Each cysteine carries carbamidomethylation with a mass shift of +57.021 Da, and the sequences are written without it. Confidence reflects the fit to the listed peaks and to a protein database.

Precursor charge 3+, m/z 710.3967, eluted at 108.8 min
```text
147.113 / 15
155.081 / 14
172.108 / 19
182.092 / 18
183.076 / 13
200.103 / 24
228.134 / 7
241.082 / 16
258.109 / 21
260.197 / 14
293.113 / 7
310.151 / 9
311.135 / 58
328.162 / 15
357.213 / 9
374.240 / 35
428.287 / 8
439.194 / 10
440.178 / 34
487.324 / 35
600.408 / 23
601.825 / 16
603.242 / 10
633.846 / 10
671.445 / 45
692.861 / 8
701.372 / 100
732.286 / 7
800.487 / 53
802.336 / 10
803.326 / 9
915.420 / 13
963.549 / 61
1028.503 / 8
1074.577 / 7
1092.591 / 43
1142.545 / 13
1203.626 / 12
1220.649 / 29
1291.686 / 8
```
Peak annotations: none made
Putative peptide: unidentified
Precursor neutral mass: 2128.168 Da

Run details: The study's record names Escherichia coli and Homo sapiens. Conditions of this sample: strain: A549; material: cells; treatment: 4% formaldehyde fixation; dose: 1 mM labeling reagent; time: 30 min labeling; medium: Ham's F-12K with 10% FBS. Digestion enzyme: trypsin. Note that the data were acquired on Orbitrap Eclipse with HCD fragmentation.